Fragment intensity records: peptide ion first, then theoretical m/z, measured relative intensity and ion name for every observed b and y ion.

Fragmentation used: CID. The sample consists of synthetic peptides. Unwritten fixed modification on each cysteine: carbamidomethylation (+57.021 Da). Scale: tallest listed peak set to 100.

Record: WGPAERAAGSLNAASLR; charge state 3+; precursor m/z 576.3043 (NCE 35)
picco 175.119 int. 2 (y1+)
picco 244.108 int. 9 (b2+)
picco 288.203 int. 4 (y2+)
picco 316.180 int. 6 (y6++)
picco 341.161 int. 5 (b3+)
picco 349.174 int. 2 (b6++)
picco 372.722 int. 6 (y7++)
picco 375.235 int. 16 (y3+)
picco 384.693 int. 2 (b7++)
picco 412.198 int. 9 (b4+)
picco 416.238 int. 2 (y8++)
picco 420.212 int. 6 (b8++)
picco 444.749 int. 4 (y9++)
picco 446.272 int. 37 (y4+)
picco 448.722 int. 4 (b9++)
picco 480.267 int. 1 (y10++)
picco 492.238 int. 6 (b10++)
picco 515.786 int. 4 (y11++)
picco 517.309 int. 24 (y5+)
picco 541.241 int. 6 (b5+)
picco 548.780 int. 54 (b11++)
picco 593.836 int. 7 (y12++)
picco 605.802 int. 13 (b12++)
picco 631.352 int. 51 (y6+)
picco 641.320 int. 17 (b13++)
picco 658.357 int. 6 (y13++)
picco 676.839 int. 5 (b14++)
picco 693.876 int. 9 (y14++)
picco 697.342 int. 1 (b6+)
picco 720.355 int. 2 (b15++)
picco 742.402 int. 100 (y15++)
picco 744.436 int. 9 (y7+)
picco 768.379 int. 4 (b7+)
picco 770.913 int. 56 (y16++)
picco 776.897 int. 1 (b16++)
picco 831.468 int. 4 (y8+)
picco 839.416 int. 2 (b8+)
picco 888.490 int. 12 (y9+)
picco 983.469 int. 1 (b10+)
picco 1096.553 int. 2 (b11+)

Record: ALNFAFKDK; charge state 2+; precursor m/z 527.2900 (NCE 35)
picco 185.128 int. 17 (b2+)
picco 262.140 int. 21 (y2+)
picco 299.171 int. 22 (b3+)
picco 378.208 int. 4 (y6++)
picco 390.235 int. 11 (y3+)
picco 435.229 int. 100 (y7++)
picco 446.240 int. 11 (b4+)
picco 454.237 int. 1 (b8++)
picco 491.771 int. 32 (y8++)
picco 517.277 int. 9 (b5+)
picco 537.303 int. 32 (y4+)
picco 608.340 int. 69 (y5+)
picco 664.345 int. 4 (b6+)
picco 755.409 int. 50 (y6+)
picco 792.440 int. 1 (b7+)
picco 869.452 int. 79 (y7+)
picco 907.467 int. 22 (b8+)

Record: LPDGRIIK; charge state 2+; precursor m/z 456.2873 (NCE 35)
picco 147.113 int. 2 (y1+)
picco 211.144 int. 3 (b2+)
picco 293.705 int. 5 (y5++)
picco 326.171 int. 6 (b3+)
picco 351.219 int. 9 (y6++)
picco 383.193 int. 4 (b4+)
picco 399.745 int. 100 (y7++)
picco 539.294 int. 1 (b5+)
picco 586.404 int. 10 (y5+)
picco 652.378 int. 4 (b6+)
picco 701.430 int. 14 (y6+)
picco 765.462 int. 11 (b7+)
picco 798.483 int. 7 (y7+)

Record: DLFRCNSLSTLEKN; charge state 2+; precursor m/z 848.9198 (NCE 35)
picco 261.156 int. 8 (y2+)
picco 376.187 int. 1 (b3+)
picco 390.198 int. 9 (y3+)
picco 447.200 int. 3 (b7++)
picco 503.282 int. 11 (y4+)
picco 532.288 int. 12 (b4+)
picco 547.258 int. 2 (b9++)
picco 583.280 int. 1 (y10++)
picco 597.782 int. 3 (b10++)
picco 604.330 int. 11 (y5+)
picco 654.324 int. 5 (b11++)
picco 661.330 int. 5 (y11++)
picco 691.362 int. 25 (y6+)
picco 692.318 int. 15 (b5+)
picco 718.846 int. 8 (b12++)
picco 734.864 int. 11 (y12++)
picco 782.893 int. 55 (b13++)
picco 791.406 int. 67 (y13++)
picco 804.446 int. 22 (y7+)
picco 806.361 int. 22 (b6+)
picco 891.478 int. 12 (y8+)
picco 893.393 int. 22 (b7+)
picco 1005.521 int. 6 (y9+)
picco 1006.477 int. 80 (b8+)
picco 1093.510 int. 42 (b9+)
picco 1165.552 int. 7 (y10+)
picco 1194.557 int. 36 (b10+)
picco 1307.641 int. 72 (b11+)
picco 1321.653 int. 8 (y11+)
picco 1436.684 int. 100 (b12+)

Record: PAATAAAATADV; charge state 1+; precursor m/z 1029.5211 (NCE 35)
picco 341.182 int. 2 (b4+)
picco 412.219 int. 5 (b5+)
picco 483.256 int. 15 (b6+)
picco 547.272 int. 1 (y6+)
picco 554.293 int. 21 (b7+)
picco 618.309 int. 3 (y7+)
picco 625.330 int. 42 (b8+)
picco 689.346 int. 1 (y8+)
picco 726.378 int. 29 (b9+)
picco 790.394 int. 2 (y9+)
picco 797.415 int. 27 (b10+)
picco 861.431 int. 2 (y10+)
picco 912.442 int. 100 (b11+)